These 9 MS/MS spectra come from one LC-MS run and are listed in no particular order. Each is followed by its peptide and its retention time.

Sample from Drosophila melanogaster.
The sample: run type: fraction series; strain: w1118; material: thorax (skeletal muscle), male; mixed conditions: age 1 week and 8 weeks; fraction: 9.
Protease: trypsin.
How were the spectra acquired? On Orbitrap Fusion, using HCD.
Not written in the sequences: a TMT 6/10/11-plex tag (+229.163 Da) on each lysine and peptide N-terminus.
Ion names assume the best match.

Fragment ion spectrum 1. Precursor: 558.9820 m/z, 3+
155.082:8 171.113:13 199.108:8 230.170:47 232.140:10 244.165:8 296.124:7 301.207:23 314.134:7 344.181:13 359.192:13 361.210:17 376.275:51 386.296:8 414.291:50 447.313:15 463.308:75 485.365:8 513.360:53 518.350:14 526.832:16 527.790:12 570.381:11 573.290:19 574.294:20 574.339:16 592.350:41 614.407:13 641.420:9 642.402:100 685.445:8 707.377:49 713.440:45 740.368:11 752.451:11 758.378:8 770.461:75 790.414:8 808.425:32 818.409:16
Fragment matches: 155.082 internal-GP; 171.113 internal-PT-CO; 199.108 internal-PT; 230.170 tag ion; 296.124 internal-PTD-H2O; 301.207 b(1)+; 314.134 internal-PTD; 376.275 y(1)+; 386.296 a(2)+; 414.291 b(2)+; 463.308 y(2)+; 485.365 a(3)+; 513.360 b(3)+; 574.339 y(3)-H2O+; 592.350 y(3)+; 614.407 a(4)+; 642.402 b(4)+; 685.445 a(5)+; 707.377 y(4)+; 713.440 b(5)+; 752.451 b(6)-H2O+; 770.461 b(6)+; 790.414 y(5)-H2O+; 808.425 y(5)+
First choice: ALVEAGPTDESK (very high, 99%)
Retention time: 46.1 min

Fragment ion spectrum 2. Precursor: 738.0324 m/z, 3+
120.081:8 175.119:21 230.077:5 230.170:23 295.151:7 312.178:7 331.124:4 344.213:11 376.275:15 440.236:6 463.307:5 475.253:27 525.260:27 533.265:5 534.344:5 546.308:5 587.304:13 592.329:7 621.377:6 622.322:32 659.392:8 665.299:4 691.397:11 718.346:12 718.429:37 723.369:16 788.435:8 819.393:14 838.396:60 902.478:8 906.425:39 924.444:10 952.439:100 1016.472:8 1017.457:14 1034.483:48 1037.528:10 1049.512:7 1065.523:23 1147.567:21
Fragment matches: 120.081 imm F; 175.119 y(1)+; 230.077 internal-DN; 230.170 tag ion; 295.151 y(2)-NH3+; 312.178 y(2)+; 331.124 internal-TDN; 344.213 b(1)+; 440.236 y(3)+; 475.253 b(2)+; 587.304 y(4)+; 622.322 b(3)+; 718.346 y(5)+; 723.369 b(4)+; 819.393 y(6)+; 838.396 b(5)+; 906.425 y(7)+; 924.444 a(6)+; 952.439 b(6)+; 1016.472 y(8)-H2O+; 1017.457 y(8)-NH3+; 1034.483 y(8)+; 1037.528 a(7)+; 1065.523 b(7)+; 1147.567 y(9)+
First choice: NMFTDNIIQSTMFQHR (very high, 99%)
Retention time: 98.6 min

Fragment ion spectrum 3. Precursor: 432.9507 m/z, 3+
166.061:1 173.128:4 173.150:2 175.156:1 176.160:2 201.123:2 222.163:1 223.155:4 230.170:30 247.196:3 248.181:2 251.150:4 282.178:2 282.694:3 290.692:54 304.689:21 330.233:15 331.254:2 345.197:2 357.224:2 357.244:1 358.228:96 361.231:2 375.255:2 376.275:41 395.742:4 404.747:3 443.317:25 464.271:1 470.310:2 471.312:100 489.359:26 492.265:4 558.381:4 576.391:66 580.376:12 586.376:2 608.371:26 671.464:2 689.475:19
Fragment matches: 173.128 internal-LS-CO; 201.123 internal-LS; 223.155 internal-IH-CO; 230.170 tag ion; 251.150 internal-IH; 304.689 b(3)++; 330.233 a(1)+; 358.228 b(1)+; 361.231 b(4)++; 376.275 y(1)+; 395.742 b(5)-H2O++; 404.747 b(5)++; 443.317 a(2)+; 470.310 y(6)++; 471.312 b(2)+; 489.359 y(2)+; 558.381 y(3)-H2O+; 576.391 y(3)+; 580.376 a(3)+; 608.371 b(3)+; 671.464 y(4)-H2O+; 689.475 y(4)+
First choice: QIHLSLK (very high, 99%)
Retention time: 59.0 min

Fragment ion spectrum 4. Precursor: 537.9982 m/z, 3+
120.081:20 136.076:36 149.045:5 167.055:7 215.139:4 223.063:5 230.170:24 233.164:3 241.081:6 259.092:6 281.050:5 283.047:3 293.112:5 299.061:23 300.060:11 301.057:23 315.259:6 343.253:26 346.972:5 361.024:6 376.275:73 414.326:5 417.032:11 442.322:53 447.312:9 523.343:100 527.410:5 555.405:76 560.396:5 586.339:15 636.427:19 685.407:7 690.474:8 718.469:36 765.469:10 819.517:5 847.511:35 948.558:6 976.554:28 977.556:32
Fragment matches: 120.081 imm F; 136.076 imm Y; 230.170 tag ion; 241.081 internal-EE-H2O; 259.092 internal-EE; 293.112 internal-YE; 315.259 a(1)+; 343.253 b(1)+; 376.275 y(1)+; 414.326 a(2)+; 442.322 b(2)+; 523.343 y(2)+; 527.410 a(3)+; 555.405 b(3)+; 636.427 y(3)+; 690.474 a(4)+; 718.469 b(4)+; 765.469 y(4)+; 819.517 a(5)+; 847.511 b(5)+; 948.558 a(6)+; 976.554 b(6)+; 977.556 b(6)+ M+1
First choice: LVLYEELFK (very high, 99%)
Retention time: 132.0 min

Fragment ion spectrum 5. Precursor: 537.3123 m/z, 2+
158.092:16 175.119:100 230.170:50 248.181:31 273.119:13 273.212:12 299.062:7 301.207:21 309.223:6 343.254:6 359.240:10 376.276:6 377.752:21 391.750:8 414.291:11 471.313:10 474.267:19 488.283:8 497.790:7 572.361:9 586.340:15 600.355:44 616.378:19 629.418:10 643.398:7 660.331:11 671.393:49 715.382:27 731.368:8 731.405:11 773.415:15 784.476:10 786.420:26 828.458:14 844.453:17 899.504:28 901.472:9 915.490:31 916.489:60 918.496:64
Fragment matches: 158.092 y(1)-NH3+; 175.119 y(1)+; 230.170 tag ion; 273.119 y(2)-NH3+; 273.212 a(1)+; 301.207 b(1)+; 414.291 b(2)+; 471.313 b(3)+; 474.267 y(4)+; 572.361 a(4)+; 600.355 b(4)+; 643.398 a(5)+; 660.331 y(6)+; 671.393 b(5)+; 773.415 y(7)+; 784.476 b(6)+; 899.504 b(7)+
First choice: ALGEAIDR (very high, 99%)
Retention time: 37.4 min

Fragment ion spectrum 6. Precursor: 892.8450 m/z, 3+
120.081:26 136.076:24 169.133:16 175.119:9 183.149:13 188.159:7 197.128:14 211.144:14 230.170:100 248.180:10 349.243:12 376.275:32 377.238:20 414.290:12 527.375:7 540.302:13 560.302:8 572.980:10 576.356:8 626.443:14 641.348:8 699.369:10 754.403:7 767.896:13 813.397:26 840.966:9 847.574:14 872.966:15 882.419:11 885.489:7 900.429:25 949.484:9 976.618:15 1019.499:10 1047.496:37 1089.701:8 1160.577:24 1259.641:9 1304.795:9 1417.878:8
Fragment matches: 120.081 imm F; 136.076 imm Y; 230.170 tag ion; 349.243 a(1)+; 376.275 y(1)+; 377.238 b(1)+; 540.302 b(2)+; 641.348 b(3)+; 813.397 b(5)+; 847.574 y(3)+; 882.419 b(6)-H2O+; 900.429 b(6)+; 976.618 y(4)+; 1019.499 a(7)+; 1047.496 b(7)+; 1089.701 y(5)+; 1160.577 b(8)+; 1259.641 b(9)+; 1304.795 y(7)+; 1417.878 y(8)+
First choice: FYTGDSFIVLNTIENKK (very high, 99%)
Retention time: 121.5 min

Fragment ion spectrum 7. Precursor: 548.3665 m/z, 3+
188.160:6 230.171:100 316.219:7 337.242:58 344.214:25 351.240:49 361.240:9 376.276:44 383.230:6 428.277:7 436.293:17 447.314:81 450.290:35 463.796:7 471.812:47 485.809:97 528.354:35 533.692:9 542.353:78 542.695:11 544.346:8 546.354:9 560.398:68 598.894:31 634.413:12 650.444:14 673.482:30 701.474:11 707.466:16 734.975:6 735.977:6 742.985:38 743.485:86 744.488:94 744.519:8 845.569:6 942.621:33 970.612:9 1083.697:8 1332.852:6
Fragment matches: 230.171 tag ion; 316.219 a(1)+; 337.242 y(4)++; 344.214 b(1)+; 351.240 b(2)++; 376.276 y(1)+; 383.230 internal-PTAI; 447.314 y(2)+; 450.290 b(4)++; 471.812 y(7)++; 485.809 b(5)++; 542.353 b(6)++; 542.695 precursor-NH3+++; 560.398 y(3)+; 598.894 b(7)++; 634.413 b(8)++; 650.444 y(8)++; 673.482 y(4)+; 701.474 b(2)+; 744.519 y(5)+; 845.569 y(6)+; 942.621 y(7)+; 970.612 b(5)+; 1083.697 b(6)+
First choice: NKPTAIIAK (very high, 99%)
Retention time: 50.6 min

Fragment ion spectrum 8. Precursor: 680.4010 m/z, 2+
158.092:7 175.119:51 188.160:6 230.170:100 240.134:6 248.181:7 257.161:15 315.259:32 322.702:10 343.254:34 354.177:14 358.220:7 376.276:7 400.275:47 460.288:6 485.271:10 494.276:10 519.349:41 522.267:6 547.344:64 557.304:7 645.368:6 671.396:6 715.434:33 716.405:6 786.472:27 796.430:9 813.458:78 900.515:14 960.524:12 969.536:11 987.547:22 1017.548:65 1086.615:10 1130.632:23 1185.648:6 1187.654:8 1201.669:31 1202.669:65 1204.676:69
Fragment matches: 158.092 y(1)-NH3+; 175.119 y(1)+; 230.170 tag ion; 240.134 internal-PAA; 257.161 y(2)-NH3+; 315.259 a(1)+; 343.254 b(1)+; 354.177 internal-PAAN; 400.275 b(2)+; 460.288 y(4)+; 519.349 a(3)+; 547.344 b(3)+; 557.304 y(5)-NH3+; 645.368 y(6)+; 671.396 precursor-H2O++; 715.434 b(5)+; 716.405 y(7)+; 786.472 b(6)+; 796.430 y(8)-NH3+; 813.458 y(8)+; 900.515 b(7)+; 960.524 y(9)+; 969.536 b(8)-H2O+; 987.547 b(8)+; 1017.548 y(10)+; 1086.615 b(9)+
First choice: LGFPAANSVVR (very high, 99%)
Retention time: 72.4 min

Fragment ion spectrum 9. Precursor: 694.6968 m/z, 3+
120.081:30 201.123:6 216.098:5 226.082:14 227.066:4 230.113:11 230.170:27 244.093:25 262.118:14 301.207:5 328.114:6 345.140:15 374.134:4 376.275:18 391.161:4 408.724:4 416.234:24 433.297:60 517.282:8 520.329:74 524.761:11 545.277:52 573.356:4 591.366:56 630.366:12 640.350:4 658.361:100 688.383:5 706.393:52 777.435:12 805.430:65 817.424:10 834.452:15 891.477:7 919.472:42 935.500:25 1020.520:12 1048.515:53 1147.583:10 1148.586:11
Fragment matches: 120.081 imm F; 201.123 internal-VT; 216.098 internal-ASG; 226.082 internal-NE-H2O; 230.113 internal-TQ; 230.170 tag ion; 244.093 internal-NE; 262.118 internal-FN; 301.207 b(1)+; 345.140 internal-TQD; 376.275 y(1)+; 391.161 internal-FNE; 408.724 y(6)-H2O++; 416.234 b(2)+; 433.297 y(2)+; 517.282 a(3)+; 520.329 y(3)+; 545.277 b(3)+; 573.356 y(4)-H2O+; 591.366 y(4)+; 630.366 a(4)+; 640.350 b(4)-H2O+; 658.361 b(4)+; 688.383 y(5)-H2O+; 706.393 y(5)+; 777.435 a(5)+; 805.430 b(5)+; 817.424 y(6)-NH3+; 834.452 y(6)+; 891.477 a(6)+; 919.472 b(6)+; 935.500 y(7)+; 1020.520 a(7)+; 1048.515 b(7)+; 1147.583 b(8)+; 1148.586 b(8)+ M+1
First choice: ADELFNEVTQDASGK (very high, 99%)
Retention time: 90.3 min